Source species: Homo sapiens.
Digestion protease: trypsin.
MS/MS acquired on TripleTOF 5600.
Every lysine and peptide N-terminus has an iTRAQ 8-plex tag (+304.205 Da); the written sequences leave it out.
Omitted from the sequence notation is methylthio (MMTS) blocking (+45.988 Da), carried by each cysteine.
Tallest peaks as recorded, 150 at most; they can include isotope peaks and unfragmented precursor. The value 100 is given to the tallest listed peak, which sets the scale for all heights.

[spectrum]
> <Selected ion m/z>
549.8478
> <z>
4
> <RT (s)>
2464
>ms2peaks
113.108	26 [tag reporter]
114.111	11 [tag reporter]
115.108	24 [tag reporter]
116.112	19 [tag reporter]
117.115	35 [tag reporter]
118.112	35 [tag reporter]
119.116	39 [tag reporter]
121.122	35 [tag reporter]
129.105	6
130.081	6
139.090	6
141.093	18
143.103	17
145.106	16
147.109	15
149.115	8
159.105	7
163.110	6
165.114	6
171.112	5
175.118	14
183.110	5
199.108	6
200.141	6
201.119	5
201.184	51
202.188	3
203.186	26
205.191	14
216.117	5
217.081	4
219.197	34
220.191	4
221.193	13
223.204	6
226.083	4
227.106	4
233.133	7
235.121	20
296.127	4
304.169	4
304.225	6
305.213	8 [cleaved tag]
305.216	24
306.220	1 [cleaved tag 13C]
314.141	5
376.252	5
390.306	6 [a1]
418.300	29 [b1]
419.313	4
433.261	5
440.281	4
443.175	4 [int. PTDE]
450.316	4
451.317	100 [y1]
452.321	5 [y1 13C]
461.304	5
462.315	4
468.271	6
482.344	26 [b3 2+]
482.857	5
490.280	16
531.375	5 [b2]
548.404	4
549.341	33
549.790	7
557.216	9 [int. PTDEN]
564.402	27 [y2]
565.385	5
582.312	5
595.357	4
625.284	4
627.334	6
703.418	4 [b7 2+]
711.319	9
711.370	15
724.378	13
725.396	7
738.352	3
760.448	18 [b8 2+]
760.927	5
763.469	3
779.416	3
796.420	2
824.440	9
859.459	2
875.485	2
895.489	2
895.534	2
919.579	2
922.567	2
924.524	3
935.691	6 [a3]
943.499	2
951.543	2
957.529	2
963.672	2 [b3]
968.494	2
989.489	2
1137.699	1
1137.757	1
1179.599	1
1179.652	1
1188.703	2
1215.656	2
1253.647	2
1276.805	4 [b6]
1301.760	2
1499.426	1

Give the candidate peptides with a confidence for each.
* ILKPTDENLLK (99%)

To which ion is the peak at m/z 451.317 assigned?
m/z 451.317 represents y1, namely the last residue (K), charge 1+.

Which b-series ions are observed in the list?
b1, b2, b3, b6, b7 and b8.